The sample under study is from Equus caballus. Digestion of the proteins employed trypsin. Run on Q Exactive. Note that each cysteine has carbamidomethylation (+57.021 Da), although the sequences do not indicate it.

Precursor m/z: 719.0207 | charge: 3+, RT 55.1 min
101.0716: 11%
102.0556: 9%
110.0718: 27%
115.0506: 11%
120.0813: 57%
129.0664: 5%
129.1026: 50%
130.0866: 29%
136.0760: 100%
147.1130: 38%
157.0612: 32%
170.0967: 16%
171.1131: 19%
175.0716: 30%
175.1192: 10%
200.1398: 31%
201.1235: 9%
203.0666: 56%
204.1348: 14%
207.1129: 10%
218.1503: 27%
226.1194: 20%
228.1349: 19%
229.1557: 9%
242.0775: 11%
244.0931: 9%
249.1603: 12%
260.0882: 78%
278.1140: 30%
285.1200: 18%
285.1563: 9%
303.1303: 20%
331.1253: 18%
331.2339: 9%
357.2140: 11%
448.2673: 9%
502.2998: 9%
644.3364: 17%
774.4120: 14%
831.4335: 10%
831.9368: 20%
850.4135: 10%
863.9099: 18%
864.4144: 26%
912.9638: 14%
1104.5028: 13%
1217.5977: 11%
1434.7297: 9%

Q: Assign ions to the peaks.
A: internal-GA-CO (101.0716); imm E (102.0556); imm F (120.0813); internal-GA (129.0664); y1-H2O (129.1026); y1-NH3 (130.0866); imm Y (136.0760); y1 (147.1130); internal-IG (171.1131); a2 (175.0716); y2-H2O (200.1398); y2-NH3 (201.1235); b2 (203.0666); y2 (218.1503); internal-NI (228.1349); b3-H2O (242.0775); internal-DGA (244.0931); b3 (260.0882); internal-YN (278.1140); internal-IGN (285.1563); a4 (303.1303); b4 (331.1253); y3 (331.2339); y5 (502.2998); y12²⁺ (644.3364); y14²⁺ (774.4120); y15²⁺ (831.4335); y15²⁺+i (831.9368); y16²⁺ (912.9638); y13 (1434.7297)

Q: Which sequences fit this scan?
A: SDGAYNIFANDRESIGNLAK (99%)